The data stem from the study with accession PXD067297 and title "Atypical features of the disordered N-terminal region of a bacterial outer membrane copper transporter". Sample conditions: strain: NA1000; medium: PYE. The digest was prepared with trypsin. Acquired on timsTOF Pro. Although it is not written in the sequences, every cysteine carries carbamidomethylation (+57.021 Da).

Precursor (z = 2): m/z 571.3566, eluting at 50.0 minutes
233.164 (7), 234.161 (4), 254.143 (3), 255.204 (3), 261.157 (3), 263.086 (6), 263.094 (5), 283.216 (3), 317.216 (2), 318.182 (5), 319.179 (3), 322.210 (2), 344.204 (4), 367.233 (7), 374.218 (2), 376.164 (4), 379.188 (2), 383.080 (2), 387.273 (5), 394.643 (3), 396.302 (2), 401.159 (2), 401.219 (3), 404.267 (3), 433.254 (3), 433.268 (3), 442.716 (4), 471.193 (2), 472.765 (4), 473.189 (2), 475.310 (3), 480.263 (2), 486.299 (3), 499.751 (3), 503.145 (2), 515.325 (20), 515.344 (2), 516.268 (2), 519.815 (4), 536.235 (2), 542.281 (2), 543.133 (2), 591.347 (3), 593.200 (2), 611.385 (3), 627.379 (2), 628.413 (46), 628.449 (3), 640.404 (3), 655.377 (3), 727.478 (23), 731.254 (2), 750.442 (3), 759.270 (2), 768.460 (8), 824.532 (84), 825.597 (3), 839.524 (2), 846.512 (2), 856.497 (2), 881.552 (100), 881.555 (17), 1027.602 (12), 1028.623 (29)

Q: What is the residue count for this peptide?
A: Residue count: 10.

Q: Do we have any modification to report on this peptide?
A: Negative.

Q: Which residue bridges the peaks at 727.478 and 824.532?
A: The distance between the peaks is 97.054, which fits the residue mass of proline (P), 97.053.

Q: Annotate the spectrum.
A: 387.273 [y3 +IVR] | 515.325 [y4 +Q] | 628.413 [y5 +L] | 727.478 [y6 +V] | 824.532 [y7 +P] | 881.555 [y8 +G] | 1028.623 [y9 +F] | 261.157 [b2 +IF] | 318.182 [b3 +G] | 627.379 [b6 +PVL] | 611.385 [y5-NH3] | 233.164 [a2] | 367.233 [int(GPVL)] | 401.219 [int(FGPV)]

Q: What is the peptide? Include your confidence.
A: IFGPVLQIVR
Est. probability: 0.99

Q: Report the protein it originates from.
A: methylmalonate-semialdehyde dehydrogenase (CoA acylating) (CCNA_02357, A0A0H3CA89), residues 384 to 393.

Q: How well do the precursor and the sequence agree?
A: The computed m/z is 571.3582; the error is therefore -2.9 ppm.

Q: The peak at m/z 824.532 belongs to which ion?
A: The ion at m/z 824.532 is y7, corresponding to the last 7 residues (PVLQIVR), charge 1+.